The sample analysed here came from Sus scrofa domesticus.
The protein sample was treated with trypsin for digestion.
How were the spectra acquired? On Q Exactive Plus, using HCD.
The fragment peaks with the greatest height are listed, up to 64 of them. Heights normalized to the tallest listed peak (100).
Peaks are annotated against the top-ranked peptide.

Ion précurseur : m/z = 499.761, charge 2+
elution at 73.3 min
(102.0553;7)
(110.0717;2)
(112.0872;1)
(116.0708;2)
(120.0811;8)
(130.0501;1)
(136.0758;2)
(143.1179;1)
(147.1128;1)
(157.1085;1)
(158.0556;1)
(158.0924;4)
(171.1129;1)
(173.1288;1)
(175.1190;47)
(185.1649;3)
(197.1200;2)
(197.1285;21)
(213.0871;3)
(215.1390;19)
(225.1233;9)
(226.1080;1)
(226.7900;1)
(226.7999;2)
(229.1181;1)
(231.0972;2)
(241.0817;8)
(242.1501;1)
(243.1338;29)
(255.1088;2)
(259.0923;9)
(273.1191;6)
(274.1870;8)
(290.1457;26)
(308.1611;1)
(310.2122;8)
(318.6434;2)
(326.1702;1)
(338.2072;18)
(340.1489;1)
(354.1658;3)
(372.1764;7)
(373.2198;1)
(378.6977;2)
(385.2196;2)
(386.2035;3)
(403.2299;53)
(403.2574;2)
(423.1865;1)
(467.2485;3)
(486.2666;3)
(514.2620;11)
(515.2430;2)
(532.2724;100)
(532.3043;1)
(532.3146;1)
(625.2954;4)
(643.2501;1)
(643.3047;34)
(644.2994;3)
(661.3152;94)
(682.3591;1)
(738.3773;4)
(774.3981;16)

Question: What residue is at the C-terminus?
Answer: Arginine, R.

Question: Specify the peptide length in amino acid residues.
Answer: 8 residues in total.

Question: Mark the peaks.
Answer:
175.1190,y1
290.1457,y2
403.2299,y3
532.2724,y4
661.3152,y5
774.3981,y6
225.1233,b2
338.2072,b3
467.2485,b4
157.1085,y1-H2O
158.0924,y1-NH3
273.1191,y2-NH3
385.2196,y3-H2O
386.2035,y3-NH3
514.2620,y4-H2O
515.2430,y4-NH3
643.3047,y5-H2O
378.6977,y6-H2O++
197.1285,a2
310.2122,a3
215.1390,internal LE-CO
229.1181,internal LD
231.0972,internal EE-CO
241.0817,internal EE-H2O
243.1338,internal LE
259.0923,internal EE
354.1658,internal LEE-H2O
372.1764,internal LEE
102.0553,imm E
112.0872,imm R-NH3

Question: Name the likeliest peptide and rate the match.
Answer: (pyro)-QLLEELDR (very high)

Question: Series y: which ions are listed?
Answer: y1, y2, y3, y4, y5 and y6.

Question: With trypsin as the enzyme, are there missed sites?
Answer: Zero missed sites.